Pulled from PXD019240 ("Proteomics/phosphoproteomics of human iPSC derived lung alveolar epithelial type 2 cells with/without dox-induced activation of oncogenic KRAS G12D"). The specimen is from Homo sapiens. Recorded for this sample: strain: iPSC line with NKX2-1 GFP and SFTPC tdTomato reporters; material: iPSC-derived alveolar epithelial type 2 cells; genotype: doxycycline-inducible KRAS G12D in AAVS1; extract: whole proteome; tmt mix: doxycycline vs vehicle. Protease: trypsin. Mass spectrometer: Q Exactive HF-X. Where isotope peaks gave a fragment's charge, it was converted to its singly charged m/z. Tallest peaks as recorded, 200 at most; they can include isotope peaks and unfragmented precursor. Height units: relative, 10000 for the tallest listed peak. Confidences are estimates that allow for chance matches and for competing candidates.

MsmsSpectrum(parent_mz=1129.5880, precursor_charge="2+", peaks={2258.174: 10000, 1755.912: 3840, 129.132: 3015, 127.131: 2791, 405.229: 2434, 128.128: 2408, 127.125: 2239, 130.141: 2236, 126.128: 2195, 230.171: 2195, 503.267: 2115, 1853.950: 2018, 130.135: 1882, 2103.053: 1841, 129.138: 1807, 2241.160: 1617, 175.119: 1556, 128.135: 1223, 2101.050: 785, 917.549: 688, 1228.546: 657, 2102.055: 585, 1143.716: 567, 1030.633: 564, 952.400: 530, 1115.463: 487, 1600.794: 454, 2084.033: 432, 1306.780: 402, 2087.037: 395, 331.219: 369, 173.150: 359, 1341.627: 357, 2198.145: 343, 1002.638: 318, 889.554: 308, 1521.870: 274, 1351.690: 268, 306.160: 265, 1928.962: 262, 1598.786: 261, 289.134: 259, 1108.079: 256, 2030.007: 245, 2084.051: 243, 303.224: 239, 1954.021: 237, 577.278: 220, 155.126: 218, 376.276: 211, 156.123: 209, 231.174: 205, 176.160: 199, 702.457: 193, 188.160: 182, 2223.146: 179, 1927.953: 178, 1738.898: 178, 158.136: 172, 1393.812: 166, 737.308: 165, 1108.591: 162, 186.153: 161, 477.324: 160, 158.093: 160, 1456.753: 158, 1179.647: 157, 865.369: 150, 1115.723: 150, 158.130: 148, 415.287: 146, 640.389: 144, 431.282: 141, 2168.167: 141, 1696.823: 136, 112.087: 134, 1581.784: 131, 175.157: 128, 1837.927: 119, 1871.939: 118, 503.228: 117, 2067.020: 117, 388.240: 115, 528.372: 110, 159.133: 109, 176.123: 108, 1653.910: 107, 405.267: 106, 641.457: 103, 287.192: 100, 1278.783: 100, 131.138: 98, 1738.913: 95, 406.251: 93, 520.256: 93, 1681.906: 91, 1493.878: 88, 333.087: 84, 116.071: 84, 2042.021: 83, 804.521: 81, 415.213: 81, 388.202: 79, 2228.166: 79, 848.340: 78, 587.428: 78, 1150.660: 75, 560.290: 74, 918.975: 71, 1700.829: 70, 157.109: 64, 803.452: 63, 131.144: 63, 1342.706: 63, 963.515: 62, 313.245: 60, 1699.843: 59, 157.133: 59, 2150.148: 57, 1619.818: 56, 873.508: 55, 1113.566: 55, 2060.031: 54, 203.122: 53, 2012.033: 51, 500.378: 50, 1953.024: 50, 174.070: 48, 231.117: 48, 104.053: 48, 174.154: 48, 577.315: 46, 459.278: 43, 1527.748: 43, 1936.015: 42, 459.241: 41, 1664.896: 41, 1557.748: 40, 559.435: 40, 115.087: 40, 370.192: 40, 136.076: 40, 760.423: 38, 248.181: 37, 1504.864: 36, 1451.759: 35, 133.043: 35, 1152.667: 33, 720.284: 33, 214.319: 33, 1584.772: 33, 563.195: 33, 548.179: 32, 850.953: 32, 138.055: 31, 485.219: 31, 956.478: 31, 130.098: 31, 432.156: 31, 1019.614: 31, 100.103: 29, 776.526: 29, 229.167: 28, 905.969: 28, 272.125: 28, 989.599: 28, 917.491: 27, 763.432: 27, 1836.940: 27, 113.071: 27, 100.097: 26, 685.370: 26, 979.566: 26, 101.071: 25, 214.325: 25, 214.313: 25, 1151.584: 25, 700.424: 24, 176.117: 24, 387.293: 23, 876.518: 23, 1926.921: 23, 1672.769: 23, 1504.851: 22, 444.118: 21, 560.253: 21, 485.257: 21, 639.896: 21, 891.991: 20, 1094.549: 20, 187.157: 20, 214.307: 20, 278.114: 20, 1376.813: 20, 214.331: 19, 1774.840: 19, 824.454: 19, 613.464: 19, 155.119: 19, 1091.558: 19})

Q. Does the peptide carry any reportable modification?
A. Yes. Mods: a TMT 6/10/11-plex tag on the N-terminus, a TMT 6/10/11-plex tag on K5 and carbamidomethylation on C11.

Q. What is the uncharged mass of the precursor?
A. The m/z less the proton mass (1.00728), all multiplied by 2, is 2257.161 Da.

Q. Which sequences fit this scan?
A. [TMT6plex]-TGDGK[TMT6plex]ILYSQC[Carbamidomethyl]GDVMR
Reliability: secure, 99%

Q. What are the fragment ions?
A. 175.119 y1, 306.160 y2, 405.229 y3, 520.256 y4, 577.278 y5, 737.308 y6, 865.369 y7, 952.400 y8, 1115.463 y9, 1228.546 y10, 1341.627 y11, 1755.912 y13, 1927.953 y15, 331.219 b1, 388.240 b2, 503.267 b3, 560.290 b4, 917.549 b5, 1030.633 b6, 1143.716 b7, 1306.780 b8, 1393.812 b9, 1521.870 b10, 1681.906 b11, 1738.913 b12, 1853.950 b13, 1953.024 b14, 2084.051 b15, 157.109 y1-H2O, 158.093 y1-NH3, 289.134 y2-NH3, 388.202 y3-NH3, 503.228 y4-NH3, 560.253 y5-NH3, 720.284 y6-NH3, 848.340 y7-NH3, 1738.898 y13-NH3, 485.257 b3-H2O, 1504.851 b10-NH3, 1836.940 b13-NH3, 2067.020 b15-NH3, 303.224 a1, 889.554 a5, 1002.638 a6, 1115.723 a7, 1278.783 a8, 1493.878 a10, 1653.910 a11, 2258.174 p, 203.122 int VM-CO, 231.117 int VM, 272.125 int GDV, 333.087 int C[Carbamidomethyl]GD, 387.293 int GK[TMT6plex]-CO, 415.287 int GK[TMT6plex], 432.156 int C[Carbamidomethyl]GDV, 528.372 int GK[TMT6plex]I, 641.457 int GK[TMT6plex]IL, 101.071 imm(Q), 104.053 imm(M), 112.087 imm(R-NH3), 133.043 imm(C(cam)), 136.076 imm(Y), 230.171 cleaved tag, 126.128 tag reporter, 127.125 tag reporter, 127.131 tag reporter, 128.128 tag reporter, 128.135 tag reporter, 129.132 tag reporter, 129.138 tag reporter, 130.135 tag reporter, 130.141 tag reporter, 131.138 tag reporter, 131.144 tag reporter, 176.123 y1 isotope, 231.174 cleaved tag isotope, 1928.962 y15 isotope

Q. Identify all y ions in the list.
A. y1, y2, y3, y4, y5, y6, y7, y8, y9, y10, y11, y13 and y15.